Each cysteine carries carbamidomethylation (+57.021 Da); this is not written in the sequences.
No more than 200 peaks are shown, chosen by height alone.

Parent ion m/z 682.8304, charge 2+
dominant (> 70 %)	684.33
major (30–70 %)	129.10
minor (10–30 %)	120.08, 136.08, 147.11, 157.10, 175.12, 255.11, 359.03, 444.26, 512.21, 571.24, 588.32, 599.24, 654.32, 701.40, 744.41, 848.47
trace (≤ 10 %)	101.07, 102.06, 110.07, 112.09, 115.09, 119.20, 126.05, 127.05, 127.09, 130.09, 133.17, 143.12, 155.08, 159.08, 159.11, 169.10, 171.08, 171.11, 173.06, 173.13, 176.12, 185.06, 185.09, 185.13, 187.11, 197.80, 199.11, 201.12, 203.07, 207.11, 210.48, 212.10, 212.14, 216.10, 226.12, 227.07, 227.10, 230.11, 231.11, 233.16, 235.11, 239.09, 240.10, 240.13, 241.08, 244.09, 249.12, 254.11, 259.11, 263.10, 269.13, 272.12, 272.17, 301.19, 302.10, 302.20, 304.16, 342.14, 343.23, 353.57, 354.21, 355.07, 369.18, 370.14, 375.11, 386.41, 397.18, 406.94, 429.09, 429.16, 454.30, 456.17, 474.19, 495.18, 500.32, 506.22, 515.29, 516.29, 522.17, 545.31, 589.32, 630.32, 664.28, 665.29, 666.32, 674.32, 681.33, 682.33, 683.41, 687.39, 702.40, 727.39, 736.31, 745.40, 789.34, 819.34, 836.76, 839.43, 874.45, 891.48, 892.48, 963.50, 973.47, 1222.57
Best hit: VGDSDFGVNQK(carb)R (confidence 90%)
Calculated monoisotopic mass: 1363.6480 Da
From protein: DUF1499 domain-containing protein (PTTT1_LOCUS21154, A0A8J9TL52)
Taxon: Phaeodactylum tricornutum
Stretches of unproven order: V1-G2, S4-D5, N9-K11
Peak labels: 101.07 [imm(Q)], 112.09 [imm(R-NH3)], 120.08 [imm(F)], 129.10 [a2+], 157.10 [b2+], 175.12 [y1+], 176.12 [y1+ iso1], 254.11 [b3-H2O+], 272.12 [b3+], 304.16 [internal-FGV], 375.11 [internal-GDSD], 456.17 [b5-H2O+], 588.32 [y4+], 589.32 [y4+ iso1], 674.32 [parent-NH3++], 687.39 [y5+], 744.41 [y6+], 874.45 [y7-NH3+], 891.48 [y7+], 892.48 [y7+ iso1]

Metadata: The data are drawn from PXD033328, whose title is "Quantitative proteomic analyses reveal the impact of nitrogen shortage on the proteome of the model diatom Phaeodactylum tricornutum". organism=Phaeodactylum tricornutum. 20 µg protein stacked in NuPAGE gel, in-gel trypsin digestion, tip-based strong cation exchange into 4 fractions, C18 desalting; nanoLC (Reprosil C18, 140 min gradient) on Q Exactive HF, data-dependent MS/MS. Enzymatic digestion was performed using trypsin. The mass spectrometer used was Q Exactive HF, with HCD as the fragmentation method.